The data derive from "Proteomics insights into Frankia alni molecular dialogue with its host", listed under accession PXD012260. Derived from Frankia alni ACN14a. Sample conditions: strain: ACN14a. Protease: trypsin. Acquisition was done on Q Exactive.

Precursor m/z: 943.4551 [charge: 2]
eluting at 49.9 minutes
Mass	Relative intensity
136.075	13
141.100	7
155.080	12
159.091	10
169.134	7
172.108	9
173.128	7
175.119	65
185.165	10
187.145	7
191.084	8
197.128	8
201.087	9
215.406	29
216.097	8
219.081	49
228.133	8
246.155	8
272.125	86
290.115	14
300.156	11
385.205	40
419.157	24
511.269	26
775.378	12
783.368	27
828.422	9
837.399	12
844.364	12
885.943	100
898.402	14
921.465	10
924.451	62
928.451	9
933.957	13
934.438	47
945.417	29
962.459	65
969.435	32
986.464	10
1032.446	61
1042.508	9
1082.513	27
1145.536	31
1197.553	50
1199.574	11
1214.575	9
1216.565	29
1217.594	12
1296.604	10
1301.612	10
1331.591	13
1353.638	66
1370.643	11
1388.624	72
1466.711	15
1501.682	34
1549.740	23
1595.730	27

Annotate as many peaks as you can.
| m/z | ion |
|---|---|
| 175.119 | y_1 +R |
| 246.155 | y_2 +A |
| 511.269 | y_4 +QH |
| 844.364 | y_7 +SMD |
| 945.417 | y_8 +T |
| 1032.446 | y_9 +S |
| 1145.536 | y_10 +L |
| 1216.565 | y_11 +A |
| 1331.591 | y_12 +D |
| 1388.624 | y_13 +G |
| 1501.682 | y_14 +L |
| 885.943 | y_17^2 +GVL |
| 272.125 | b_3 +DGV |
| 385.205 | b_4 +L |
| 934.438 | precursor-H2O^2 |
| 191.084 | int SM-CO |
| 219.081 | int SM |

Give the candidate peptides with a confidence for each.
DGVLLGDALSTSMDQHAR
Chance of being right: 99%
Likely co-fragmented peptide: DALREYVDSFQATSAGR, charge 2, m/z 943.45; its peaks: b_3 300.156, y_9 924.451, b_8 962.459, y_12 1301.612